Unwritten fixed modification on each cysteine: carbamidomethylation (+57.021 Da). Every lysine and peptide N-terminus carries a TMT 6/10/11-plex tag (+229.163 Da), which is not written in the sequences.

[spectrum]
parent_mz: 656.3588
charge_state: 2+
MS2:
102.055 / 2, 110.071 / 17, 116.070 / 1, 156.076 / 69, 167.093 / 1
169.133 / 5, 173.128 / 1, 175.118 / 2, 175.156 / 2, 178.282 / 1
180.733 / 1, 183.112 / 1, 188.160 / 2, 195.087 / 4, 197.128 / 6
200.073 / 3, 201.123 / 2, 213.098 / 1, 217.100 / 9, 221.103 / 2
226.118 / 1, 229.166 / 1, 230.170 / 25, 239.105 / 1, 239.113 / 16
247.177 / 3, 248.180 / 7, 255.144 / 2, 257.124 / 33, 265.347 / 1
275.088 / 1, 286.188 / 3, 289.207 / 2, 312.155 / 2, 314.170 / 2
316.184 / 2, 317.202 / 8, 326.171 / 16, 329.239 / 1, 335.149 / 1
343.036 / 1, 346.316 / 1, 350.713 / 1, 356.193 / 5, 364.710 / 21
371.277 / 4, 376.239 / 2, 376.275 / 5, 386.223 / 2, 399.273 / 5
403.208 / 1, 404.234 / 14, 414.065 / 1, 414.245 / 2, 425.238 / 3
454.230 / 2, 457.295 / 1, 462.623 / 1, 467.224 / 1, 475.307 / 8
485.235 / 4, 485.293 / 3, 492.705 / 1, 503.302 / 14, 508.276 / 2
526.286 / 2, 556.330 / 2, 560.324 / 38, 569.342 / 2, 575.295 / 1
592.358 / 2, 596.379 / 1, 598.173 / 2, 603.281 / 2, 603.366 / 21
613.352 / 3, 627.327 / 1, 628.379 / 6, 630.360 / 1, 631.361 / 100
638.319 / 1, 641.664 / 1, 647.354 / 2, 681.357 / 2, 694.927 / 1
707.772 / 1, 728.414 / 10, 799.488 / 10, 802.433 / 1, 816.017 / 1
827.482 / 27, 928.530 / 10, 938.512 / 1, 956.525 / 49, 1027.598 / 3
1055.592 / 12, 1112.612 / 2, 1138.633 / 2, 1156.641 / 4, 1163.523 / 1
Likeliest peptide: SSVGAPVEVTH
Estimated confidence: confident, 99%
Molecular formula: C54[13C]4H95N14[15N]O19
Calculated monoisotopic mass: 1310.7033 Da
Mass error: -0.2 ppm
Protein match: Regulator of nonsense transcripts 1 (Upf1, Q9EPU0)
Observed mass: 1310.703 Da
Identified fragments: 156.076 [y1] | 257.124 [y2] | 356.193 [y3] | 485.235 [y4] | 681.357 [y6] | 317.202 [b1] | 404.234 [b2] | 503.302 [b3] | 560.324 [b4] | 631.361 [b5] | 728.414 [b6] | 827.482 [b7] | 956.525 [b8] | 1055.592 [b9] | 1156.641 [b10] | 239.113 [y2-H2O] | 467.224 [y4-H2O] | 386.223 [b2-H2O] | 485.293 [b3-H2O] | 613.352 [b5-H2O] | 938.512 [b8-H2O] | 1138.633 [b10-H2O] | 289.207 [a1] | 376.239 [a2] | 475.307 [a3] | 603.366 [a5] | 799.488 [a7] | 928.530 [a8] | 1027.598 [a9] | 647.354 [prec-H2O++] | 169.133 [int(PV-CO)] | 173.128 [int(VT-CO)] | 183.112 [int(VT-H2O)] | 197.128 [int(PV)] | 201.123 [int(VT)] | 226.118 [int(GAP)] | 326.171 [int(PVE)] | 425.238 [int(PVEV)] | 526.286 [int(PVEVT)] | 102.055 [immonium E] | 110.071 [immonium H] | 230.170 [whole tag]

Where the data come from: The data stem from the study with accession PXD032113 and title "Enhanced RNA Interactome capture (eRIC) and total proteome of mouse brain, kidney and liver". The sample comes from Mus musculus. Recorded for this sample: strain: C57BL/6J; genotype: wild type. The proteins underwent trypsin digestion. Analysis was carried out on Orbitrap Fusion Lumos.